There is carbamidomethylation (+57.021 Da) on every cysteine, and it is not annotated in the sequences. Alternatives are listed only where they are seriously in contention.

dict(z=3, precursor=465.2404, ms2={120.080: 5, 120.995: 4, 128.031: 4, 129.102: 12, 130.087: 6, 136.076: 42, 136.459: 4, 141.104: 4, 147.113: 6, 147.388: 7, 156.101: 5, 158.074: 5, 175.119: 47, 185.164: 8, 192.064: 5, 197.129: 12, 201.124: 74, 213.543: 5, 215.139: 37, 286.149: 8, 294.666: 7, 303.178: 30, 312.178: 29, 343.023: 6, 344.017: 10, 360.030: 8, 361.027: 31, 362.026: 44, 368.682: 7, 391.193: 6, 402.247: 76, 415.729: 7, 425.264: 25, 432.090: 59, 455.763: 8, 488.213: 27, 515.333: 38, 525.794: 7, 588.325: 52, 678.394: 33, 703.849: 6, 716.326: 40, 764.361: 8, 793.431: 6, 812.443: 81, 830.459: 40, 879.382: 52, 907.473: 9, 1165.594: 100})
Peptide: DLDRTN(deam)YIVQR (confidence 98%)
Modified residues: deamidation on N6
Elemental formula: C59H96N18O21
Calculated mass: 1392.6997 Da
Matched intensity: 50%
Cleavages seen: 8 of 10
From protein: aldehyde dehydrogenase (NAD(+)) (LOC113503573, A0A7E5WMP6)
Position in protein: 444-454
Observed mass: 1392.699 Da
Order taken from the database: D1-L2, R4-T5
Annotated peaks: y1+ 175.12, y2+ 303.18, y3+ 402.25, y4+ 515.33, y5+ 678.39, y6+ 793.43, y8++ 525.79, y9+ 1165.59, b6+ 716.33, b7+ 879.38, y2-NH3+ 286.15, a2+ 201.12, int DRTN(deam) 488.21, immonium Y 136.08

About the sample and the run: Species listed for the study: Spodoptera frugiperda and Trichoplusia ni. Sample details: strain: High Five; material: cells; extract: tryptic peptides, high pH reversed-phase prefractionated; method: MaxQuant Andromeda peak list, HCD FTMS. Proteolysis: trypsin. The peak lists were processed by MaxQuant, which moves fragments of known charge to their 1+ m/z.